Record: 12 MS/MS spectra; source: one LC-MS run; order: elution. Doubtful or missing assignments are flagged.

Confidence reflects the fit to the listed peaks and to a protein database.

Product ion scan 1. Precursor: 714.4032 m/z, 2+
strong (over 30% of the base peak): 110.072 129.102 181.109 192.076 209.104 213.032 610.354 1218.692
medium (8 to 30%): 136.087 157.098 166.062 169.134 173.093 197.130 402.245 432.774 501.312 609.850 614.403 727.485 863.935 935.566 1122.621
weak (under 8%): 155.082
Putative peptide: AHPGEAHLLVGAVR selected as M+1
Est. probability: 0.99
Identified fragments:
y4 402.245
y5 501.312
y6 614.403
y7 727.485
y8^2 432.774
y9 935.566
y12 1218.692
y12^2 609.850
b2 209.104
a2 181.109
internal VG-CO 129.102
internal PG 155.082
internal VG 157.098
immonium H 110.072
y12^2 M+1 610.354

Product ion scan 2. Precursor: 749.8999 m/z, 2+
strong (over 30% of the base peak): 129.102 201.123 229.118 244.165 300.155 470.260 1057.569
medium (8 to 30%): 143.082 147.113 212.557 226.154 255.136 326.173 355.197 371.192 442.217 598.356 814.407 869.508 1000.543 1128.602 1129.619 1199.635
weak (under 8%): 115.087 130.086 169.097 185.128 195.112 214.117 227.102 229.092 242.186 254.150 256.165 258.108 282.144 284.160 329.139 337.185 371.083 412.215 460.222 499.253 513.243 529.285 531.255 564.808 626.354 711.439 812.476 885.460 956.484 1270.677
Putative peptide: no reliable match

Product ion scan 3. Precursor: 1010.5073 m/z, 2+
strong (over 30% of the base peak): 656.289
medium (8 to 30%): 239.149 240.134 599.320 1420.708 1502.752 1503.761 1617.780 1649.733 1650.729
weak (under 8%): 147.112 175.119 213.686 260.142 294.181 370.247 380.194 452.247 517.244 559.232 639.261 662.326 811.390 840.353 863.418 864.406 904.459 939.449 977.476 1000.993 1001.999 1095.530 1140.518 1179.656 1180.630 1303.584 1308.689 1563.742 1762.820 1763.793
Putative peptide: AAMKDGHEVRIPDFGTFK selected as M+1
Est. probability: 0.99
Identified fragments:
y1 147.112
y2 294.181
y4 452.247
y5 599.320
y7 811.390
y10 1179.656
y11 1308.689
y13 1502.752
y14 1617.780
b5 517.244
b8 840.353
b9 939.449
b10 1095.530
b13 1420.708
b16^2 863.418
precursor-H2O^2 1000.993
y13 M+1 1503.761

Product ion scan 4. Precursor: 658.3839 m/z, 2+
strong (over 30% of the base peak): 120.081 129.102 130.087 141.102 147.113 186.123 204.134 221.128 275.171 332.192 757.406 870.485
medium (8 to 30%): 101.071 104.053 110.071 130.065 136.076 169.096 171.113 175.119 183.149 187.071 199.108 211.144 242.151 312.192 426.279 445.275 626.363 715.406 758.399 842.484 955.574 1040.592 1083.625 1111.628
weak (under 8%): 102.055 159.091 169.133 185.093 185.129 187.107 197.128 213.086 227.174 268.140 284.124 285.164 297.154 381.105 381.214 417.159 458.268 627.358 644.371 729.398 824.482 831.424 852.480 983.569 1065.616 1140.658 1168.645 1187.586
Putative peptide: QREVLMLLGAGK selected as M+1
Est. probability: 0.99
Identified fragments:
y1 147.113
y2 204.134
y3 275.171
y4 332.192
y5 445.275
b2 285.164
b5 626.363
b6 757.406
b7 870.485
b8 983.569
b9 1040.592
b10 1111.628
b11 1168.645
y1-H2O 129.102
y1-NH3 130.087
y2-H2O 186.123
y2-NH3 187.107
b2-NH3 268.140
b7-H2O 852.480
a1 101.071
a7 842.484
a8 955.574
a11 1140.658
internal LG 171.113
internal LL 227.174
internal LGA 242.151
immonium E 102.055
immonium M 104.053

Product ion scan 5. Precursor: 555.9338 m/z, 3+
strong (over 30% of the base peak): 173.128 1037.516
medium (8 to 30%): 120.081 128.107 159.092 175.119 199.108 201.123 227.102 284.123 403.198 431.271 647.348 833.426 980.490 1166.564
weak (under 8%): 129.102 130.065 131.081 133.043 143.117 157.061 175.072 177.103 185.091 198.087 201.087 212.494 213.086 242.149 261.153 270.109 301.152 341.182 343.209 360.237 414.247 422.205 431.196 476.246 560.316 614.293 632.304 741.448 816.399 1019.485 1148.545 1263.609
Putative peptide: unassigned

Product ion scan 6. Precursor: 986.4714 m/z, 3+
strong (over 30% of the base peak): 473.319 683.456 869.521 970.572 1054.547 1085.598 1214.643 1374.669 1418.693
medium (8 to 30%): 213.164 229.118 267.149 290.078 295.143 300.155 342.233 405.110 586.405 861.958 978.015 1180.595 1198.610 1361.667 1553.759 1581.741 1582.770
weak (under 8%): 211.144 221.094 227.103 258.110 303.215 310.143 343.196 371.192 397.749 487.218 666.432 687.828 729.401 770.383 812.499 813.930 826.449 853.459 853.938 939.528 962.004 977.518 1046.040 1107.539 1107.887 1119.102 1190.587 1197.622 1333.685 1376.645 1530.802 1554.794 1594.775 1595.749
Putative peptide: IDAAVGRIEDGTYGYC(+57.02)EDTGEPIGLKR selected as M+2
Est. probability: 0.90
Identified fragments:
y2 303.215
y4 473.319
y5 586.405
y6 683.456
y6^2 342.233
y7 812.499
y8 869.521
y9 970.572
y10 1085.598
y11 1214.643
y12 1374.669
b2 229.118
b3 300.155
b4 371.192
b12 1198.610
b13 1361.667
b14 1418.693
b15 1581.741
y6-NH3 666.432
y7-H2O^2 397.749
y11-NH3 1197.622
b12-H2O 1180.595
a4 343.196
a15 1553.759
internal PI 211.144
internal YG 221.094
internal EP 227.103
internal DAA 258.110
internal C(+57.02)E 290.078
internal C(+57.02)ED 405.110

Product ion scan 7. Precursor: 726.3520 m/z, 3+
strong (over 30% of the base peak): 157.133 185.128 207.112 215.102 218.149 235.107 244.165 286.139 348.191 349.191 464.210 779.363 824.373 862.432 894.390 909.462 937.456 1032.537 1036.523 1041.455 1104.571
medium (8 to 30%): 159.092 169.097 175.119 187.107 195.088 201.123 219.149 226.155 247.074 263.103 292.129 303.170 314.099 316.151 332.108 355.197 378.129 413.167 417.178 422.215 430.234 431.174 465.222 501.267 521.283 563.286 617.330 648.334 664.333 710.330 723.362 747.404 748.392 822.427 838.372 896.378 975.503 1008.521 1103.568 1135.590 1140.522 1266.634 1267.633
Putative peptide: VDAMVGHGGLVVFDDTVDMAK selected as M+1
Est. probability: 0.99
Identified fragments:
y2 218.149
y3 349.191
y5 563.286
y6 664.333
y7 779.363
y8 894.390
y9 1041.455
y10 1140.522
b2 215.102
b3 286.139
b4 417.178
b7 710.330
b9 824.373
b10 937.456
b11 1036.523
b12 1135.590
y2-NH3 201.123
a2 187.107
a10 909.462
internal GH 195.088
internal FD-CO 235.107
internal DM 247.074
internal FD 263.103
internal DDT-H2O 314.099
internal DTV 316.151
internal DDT 332.108
internal FDD 378.129
internal DDTV 431.174

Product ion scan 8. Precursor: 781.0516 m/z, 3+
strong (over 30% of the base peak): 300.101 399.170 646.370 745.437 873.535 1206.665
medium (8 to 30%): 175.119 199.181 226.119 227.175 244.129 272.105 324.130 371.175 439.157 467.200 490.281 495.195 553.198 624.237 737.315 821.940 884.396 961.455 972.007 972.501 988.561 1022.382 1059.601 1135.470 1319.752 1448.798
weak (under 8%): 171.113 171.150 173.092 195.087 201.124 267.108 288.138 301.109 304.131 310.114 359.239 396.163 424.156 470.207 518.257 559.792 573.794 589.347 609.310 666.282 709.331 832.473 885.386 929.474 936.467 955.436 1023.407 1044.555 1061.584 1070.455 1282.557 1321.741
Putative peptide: C(+39.99)GVVANDGHEIFADKVGVMLAR
Est. probability: 0.70
Alternative assignments: another sequence or form 0.30
Identified fragments:
y1 175.119
y3 359.239
y4 490.281
y5 589.347
y6 646.370
y7 745.437
y8 873.535
y9 988.561
y10 1059.601
y11 1206.665
y12 1319.752
y13 1448.798
y15^2 821.940
y17^2 936.467
b3 300.101
b4 399.170
b5 470.207
b12 1282.557
a3 272.105
a4 371.175
internal VA 171.113
internal GH 195.087
internal DK 244.129
internal HE 267.108
internal GVM 288.138
internal DGH 310.114
internal GHE 324.130
internal NDGH 424.156
internal DGHE 439.157

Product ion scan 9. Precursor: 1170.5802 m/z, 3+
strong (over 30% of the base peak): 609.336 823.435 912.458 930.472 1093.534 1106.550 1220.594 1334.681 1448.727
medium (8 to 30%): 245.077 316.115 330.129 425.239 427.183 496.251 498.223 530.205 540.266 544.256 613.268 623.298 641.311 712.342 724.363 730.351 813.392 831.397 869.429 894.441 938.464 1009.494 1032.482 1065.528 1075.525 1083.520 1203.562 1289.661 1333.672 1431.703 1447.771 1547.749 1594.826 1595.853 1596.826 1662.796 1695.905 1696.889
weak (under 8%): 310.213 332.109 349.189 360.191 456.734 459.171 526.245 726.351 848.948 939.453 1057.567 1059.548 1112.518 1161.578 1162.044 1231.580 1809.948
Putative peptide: HTSFASVTVYPVIDDTIEVDIN(+0.98)PADVDISFAR selected as M+2
Est. probability: 0.55
Alternative assignments: HTSFASVTVYPVIDDTIEVDINPADVDISFAR selected as M+3 0.05; another sequence or form 0.40
Identified fragments for the first candidate:
y17^2 938.464
b5 544.256
b7 730.351
b8 831.397
b9 930.472
b10 1093.534
b12 1289.661
b5-H2O 526.245
b6-H2O 613.268
b7-H2O 712.342
b8-H2O 813.392
b9-H2O 912.458
b9-H2O^2 456.734
b10-H2O 1075.525
internal PVI 310.213
internal DVD 330.129
internal DDT 332.109
internal VYP 360.191
internal PVID 425.239
internal PADVD 498.223
internal PVIDD 540.266
internal PVIDDT 641.311

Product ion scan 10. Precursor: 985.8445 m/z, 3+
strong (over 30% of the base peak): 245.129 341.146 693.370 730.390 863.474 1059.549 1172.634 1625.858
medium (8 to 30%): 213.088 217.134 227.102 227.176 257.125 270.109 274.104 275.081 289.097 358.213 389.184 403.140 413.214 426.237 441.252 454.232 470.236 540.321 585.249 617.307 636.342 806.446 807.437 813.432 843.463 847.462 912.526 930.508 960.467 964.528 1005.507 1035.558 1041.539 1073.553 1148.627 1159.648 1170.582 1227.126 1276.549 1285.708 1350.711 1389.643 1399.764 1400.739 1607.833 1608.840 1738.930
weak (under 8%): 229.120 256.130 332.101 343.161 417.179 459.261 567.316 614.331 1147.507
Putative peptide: AGKPFITVN(+0.98)C(+57.02)GAIPENLIESILFGHEK
Est. probability: 0.80
Alternative assignments: AGKPFITVNC(+57.02)GAIPENLIESILFGHEK selected as M+1 0.10
Identified fragments for the first candidate:
y3 413.214
y4 470.236
y5 617.307
y6 730.390
y7 843.463
y8 930.508
y9 1059.549
y10 1172.634
y11 1285.708
y12 1399.764
y14 1625.858
y14^2 813.432
y15 1738.930
b7^2 358.213
y9-H2O 1041.539
y14-H2O 1607.833
y14-NH3 1608.840
y18-NH3^2 1005.507
internal C(+57.02)GA 289.097
internal PEN 341.146
internal IPEN 454.232
internal PFIT 459.261
internal PENLI 567.316

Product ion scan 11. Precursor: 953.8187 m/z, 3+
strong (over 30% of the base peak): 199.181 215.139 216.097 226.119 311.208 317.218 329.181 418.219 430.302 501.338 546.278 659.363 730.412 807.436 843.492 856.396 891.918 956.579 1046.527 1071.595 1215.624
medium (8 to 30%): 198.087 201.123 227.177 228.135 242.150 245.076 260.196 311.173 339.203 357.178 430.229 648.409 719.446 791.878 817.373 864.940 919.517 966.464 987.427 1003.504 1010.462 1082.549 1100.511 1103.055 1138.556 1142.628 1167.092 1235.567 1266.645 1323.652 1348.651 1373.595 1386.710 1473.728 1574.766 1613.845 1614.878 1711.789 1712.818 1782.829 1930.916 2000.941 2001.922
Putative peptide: IIADSDDLEQLATSDEAN(+0.98)ILALQGWR selected as M+1
Est. probability: 0.90
Identified fragments:
y3 418.219
y4 546.278
y5 659.363
y6 730.412
y7 843.492
y8 956.579
y9 1071.595
y10 1142.628
y12 1386.710
y13 1473.728
y14 1574.766
b2 227.177
b10 1100.511
b12-H2O 1266.645
a2 199.181

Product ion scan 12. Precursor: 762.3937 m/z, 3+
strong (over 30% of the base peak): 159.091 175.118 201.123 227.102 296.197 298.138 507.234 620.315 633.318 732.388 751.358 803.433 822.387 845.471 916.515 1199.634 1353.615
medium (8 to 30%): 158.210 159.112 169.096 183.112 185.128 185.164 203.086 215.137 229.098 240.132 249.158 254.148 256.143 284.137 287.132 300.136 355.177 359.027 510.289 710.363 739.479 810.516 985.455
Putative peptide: VTIYLPMIPEAAYAMLAC(+57.02)TR selected as M+1
Est. probability: 0.90
Identified fragments:
y1 175.118
y4 507.234
y5 620.315
y6 751.358
y7 822.387
y8 985.455
y12 1353.615
b2 201.123
b2-H2O 183.112
b3-H2O 296.197
internal PEA 298.138

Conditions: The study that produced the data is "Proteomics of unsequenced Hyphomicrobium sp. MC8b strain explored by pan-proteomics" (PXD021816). The material is from Hyphomicrobium sp. MC8b. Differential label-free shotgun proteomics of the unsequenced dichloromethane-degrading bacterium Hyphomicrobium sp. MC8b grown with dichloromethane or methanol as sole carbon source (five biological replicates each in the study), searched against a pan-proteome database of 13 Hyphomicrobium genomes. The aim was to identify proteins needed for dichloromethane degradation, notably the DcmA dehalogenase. Sample details: strain: MC8b; material: cells; medium: mineral minimal medium; time: exponential phase; genome: PRJEB40967. For digestion, trypsin was used. Data were collected on Q Exactive HF.